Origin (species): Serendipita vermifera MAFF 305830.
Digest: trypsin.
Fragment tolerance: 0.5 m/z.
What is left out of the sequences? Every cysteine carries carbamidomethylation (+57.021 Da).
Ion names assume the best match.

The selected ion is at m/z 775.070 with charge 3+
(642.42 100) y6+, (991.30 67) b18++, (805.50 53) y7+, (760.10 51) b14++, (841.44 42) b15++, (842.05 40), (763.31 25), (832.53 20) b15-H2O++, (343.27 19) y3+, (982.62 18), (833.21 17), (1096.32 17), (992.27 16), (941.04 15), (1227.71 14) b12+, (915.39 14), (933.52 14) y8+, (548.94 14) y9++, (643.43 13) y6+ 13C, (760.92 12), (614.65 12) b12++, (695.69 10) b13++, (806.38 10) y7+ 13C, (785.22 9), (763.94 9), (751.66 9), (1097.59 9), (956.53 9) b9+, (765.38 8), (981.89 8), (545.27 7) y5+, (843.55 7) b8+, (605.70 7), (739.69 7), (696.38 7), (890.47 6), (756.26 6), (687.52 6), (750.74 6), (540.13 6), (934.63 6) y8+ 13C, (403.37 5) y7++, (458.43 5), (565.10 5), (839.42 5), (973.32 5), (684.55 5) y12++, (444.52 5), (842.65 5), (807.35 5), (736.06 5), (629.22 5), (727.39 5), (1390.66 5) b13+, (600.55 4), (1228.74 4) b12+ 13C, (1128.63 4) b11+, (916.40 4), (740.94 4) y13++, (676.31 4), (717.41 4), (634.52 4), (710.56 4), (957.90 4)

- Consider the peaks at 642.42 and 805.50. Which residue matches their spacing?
  The gap amounts to 163.08; the matching residue is tyrosine (Y) at residue mass 163.06.

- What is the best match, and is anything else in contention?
  - SINKADTLIDGVYQYPTTPAR (high, 99%)

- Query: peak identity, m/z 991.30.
  mz=991.30; ion=b18++; description=the first 18 residues (SINKADTLIDGVYQYPTT), charge 2+

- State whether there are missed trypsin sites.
  Missed cleavage count: 1; located after K4.